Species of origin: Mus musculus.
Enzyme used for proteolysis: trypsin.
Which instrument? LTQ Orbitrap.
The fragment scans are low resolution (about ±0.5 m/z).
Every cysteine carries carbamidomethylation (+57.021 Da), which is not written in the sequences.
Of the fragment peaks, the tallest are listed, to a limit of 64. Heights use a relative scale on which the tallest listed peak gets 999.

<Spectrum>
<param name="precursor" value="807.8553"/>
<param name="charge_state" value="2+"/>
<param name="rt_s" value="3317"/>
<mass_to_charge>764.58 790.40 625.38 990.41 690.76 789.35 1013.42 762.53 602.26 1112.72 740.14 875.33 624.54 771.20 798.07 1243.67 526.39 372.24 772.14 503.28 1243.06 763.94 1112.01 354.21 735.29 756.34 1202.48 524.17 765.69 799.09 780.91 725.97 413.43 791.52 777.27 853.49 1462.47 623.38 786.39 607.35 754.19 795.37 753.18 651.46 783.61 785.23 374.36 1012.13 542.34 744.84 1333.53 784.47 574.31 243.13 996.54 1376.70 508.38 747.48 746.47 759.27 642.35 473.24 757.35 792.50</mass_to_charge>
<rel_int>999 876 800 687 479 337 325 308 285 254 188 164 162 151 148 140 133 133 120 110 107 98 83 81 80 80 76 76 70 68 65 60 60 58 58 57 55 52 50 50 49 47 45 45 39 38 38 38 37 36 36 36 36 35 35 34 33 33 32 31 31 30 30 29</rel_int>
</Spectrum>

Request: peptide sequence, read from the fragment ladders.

Precursor record: m/z 807.8553 | charge 2+ | neutral mass 1613.696 Da.

The y ions, taken from the C-terminus, build up from water plus a proton (19.018):
y? 413.43: +394.41 = a gap, left open
y? 625.38: +211.95 = a gap, perhaps D + P, or L/I + V
y? 740.14: +114.76 = D
y? 853.49: +113.35 = L/I
y? 1013.42: +159.93 = C(+57.02)
y? 1112.72: +99.30 = V
y? 1243.67: +130.95 = M
Going from the last y ion to the whole peptide (MH+): 371.03 = a gap, left open

b ladder as read from the N-terminus, with a proton (1.007) as the base:
b? 372.24: +371.23 = a gap, left open
b? 503.28: +131.04 = M
b? 602.26: +98.98 = V
b? 762.53: +160.27 = C(+57.02)
b? 875.33: +112.80 = L/I
b? 990.41: +115.08 = D
b? 1202.48: +212.07 = a gap, perhaps D + P, or L/I + V
b? 1333.53: +131.05 = M
b? 1462.47: +128.94 = E
Step from the last b ion to MH+ less water: 134.22 = a gap, left open

What the steps support is (371.23 Da)MVCLD(212.07 Da)ME(134.22 Da); they leave the rest open. L stands for leucine or isoleucine, which have the same mass.

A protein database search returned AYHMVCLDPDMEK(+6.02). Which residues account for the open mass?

371.23 = AYH (calculated 371.159)
212.07 = PD (calculated 212.080)
134.22 = K(+6.02) (calculated 134.115)
The peptide's calculated mass is 1613.698 Da.

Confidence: 0.99
Fragment annotation: y(3) = 413.43 | y(5) = 625.38 | y(6) = 740.14 | y(7) = 853.49 | y(8) = 1013.42 | y(9) = 1112.72 | y(10) = 1243.67 | y(11)++ = 690.76 | b(3) = 372.24 | b(4) = 503.28 | b(5) = 602.26 | b(6) = 762.53 | b(7) = 875.33 | b(8) = 990.41 | b(10) = 1202.48 | b(11) = 1333.53 | b(12) = 1462.47 | y(5)-H2O = 607.35 | y(8)-NH3 = 996.54 | b(3)-H2O = 354.21 | a(5) = 574.31